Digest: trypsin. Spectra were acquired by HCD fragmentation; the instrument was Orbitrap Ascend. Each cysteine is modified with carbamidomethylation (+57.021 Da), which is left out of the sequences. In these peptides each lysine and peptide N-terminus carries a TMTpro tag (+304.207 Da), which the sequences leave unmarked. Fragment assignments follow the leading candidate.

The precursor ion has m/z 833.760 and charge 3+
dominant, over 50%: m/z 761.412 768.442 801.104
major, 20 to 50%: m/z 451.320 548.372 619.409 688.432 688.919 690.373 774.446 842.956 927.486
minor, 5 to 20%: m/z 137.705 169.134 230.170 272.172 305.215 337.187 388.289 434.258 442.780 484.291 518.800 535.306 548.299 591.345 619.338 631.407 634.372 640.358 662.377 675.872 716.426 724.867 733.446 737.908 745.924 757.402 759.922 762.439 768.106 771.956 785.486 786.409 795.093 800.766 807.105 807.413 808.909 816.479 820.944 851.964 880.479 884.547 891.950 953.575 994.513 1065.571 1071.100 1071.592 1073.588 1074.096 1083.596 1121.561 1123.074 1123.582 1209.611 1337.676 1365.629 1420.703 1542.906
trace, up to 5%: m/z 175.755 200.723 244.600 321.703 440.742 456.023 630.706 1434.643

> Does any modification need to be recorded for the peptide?
Affirmative: phosphorylation on S7 and phosphorylation on S15.

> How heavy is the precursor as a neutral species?
2498.258 Da [(m/z − 1.00728) × 3].

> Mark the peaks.
801.104 prec-H3PO4+++; 761.412 b5+; 619.409 y3+; 927.486 b7-H3PO4+; 688.919 y11-H3PO4++; 688.432 y4-H3PO4+; 451.320 y1+; 690.373 b4+; 785.486 y5-H3PO4+; 891.950 b15-H3PO4++; 759.922 b13-H3PO4++; 619.338 b3+; 434.258 b1+; 724.867 b11++; 786.409 y4+; 548.299 b2+; 337.187 internal APAP; 675.872 b11-H3PO4++; 640.358 b10-H3PO4++; 808.909 b13++; 737.908 y11++; 820.944 y13-H3PO4++; 953.575 y7-H3PO4+; 305.215 tag ion; 662.377 a4+; 591.345 a3+

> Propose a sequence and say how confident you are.
ENAAAPS[Phospho]PVRAPAPS[Phospho]PAK - near certain, 99%

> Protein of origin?
Paralemmin-1 (PALM, O75781), residues 110 to 127.

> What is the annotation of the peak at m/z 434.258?
The peak at m/z 434.258 is the ion b1+, which here means the first residue (E), charge 1+.

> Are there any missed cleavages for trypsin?
It contains 1, located after R10.

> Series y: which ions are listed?
y1, y3, y4 and y11.